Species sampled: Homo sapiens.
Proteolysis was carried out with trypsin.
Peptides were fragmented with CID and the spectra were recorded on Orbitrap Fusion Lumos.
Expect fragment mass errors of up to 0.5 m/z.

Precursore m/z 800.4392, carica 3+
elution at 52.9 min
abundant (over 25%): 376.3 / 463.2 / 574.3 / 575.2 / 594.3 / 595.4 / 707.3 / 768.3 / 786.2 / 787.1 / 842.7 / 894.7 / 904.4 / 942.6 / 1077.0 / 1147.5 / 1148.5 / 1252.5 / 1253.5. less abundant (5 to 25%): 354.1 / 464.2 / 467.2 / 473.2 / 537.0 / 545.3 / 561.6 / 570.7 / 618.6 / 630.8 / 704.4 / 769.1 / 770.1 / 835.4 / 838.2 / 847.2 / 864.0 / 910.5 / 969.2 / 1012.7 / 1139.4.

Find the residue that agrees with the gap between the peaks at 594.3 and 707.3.
Spacing 113.0 -> leucine or isoleucine (L/I), residue mass 113.1.

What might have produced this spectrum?
FSHLTSLPQQLPSQQLMSK(tmt)
Conf.: 0.99

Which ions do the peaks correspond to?
376.3,y1
463.2,y2
594.3,y3
707.3,y4
835.4,y5
1147.5,y8
574.3,y8++
630.8,y9++
864.0,y13++
786.2,b7
1139.4,b10
570.7,b10++
1252.5,b11
847.2,b15++
969.2,b17++
1012.7,b18++
467.2,b4-H2O
768.3,b7-H2O
354.1,y4++ or b3-H2O
464.2,y2 13C
595.4,y3 13C
769.1,b7-H2O 13C
787.1,b7 13C
1148.5,y8 13C
1253.5,b11 13C

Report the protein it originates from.
La-related protein 1 (LARP1, Q6PKG0), residues 579 to 597.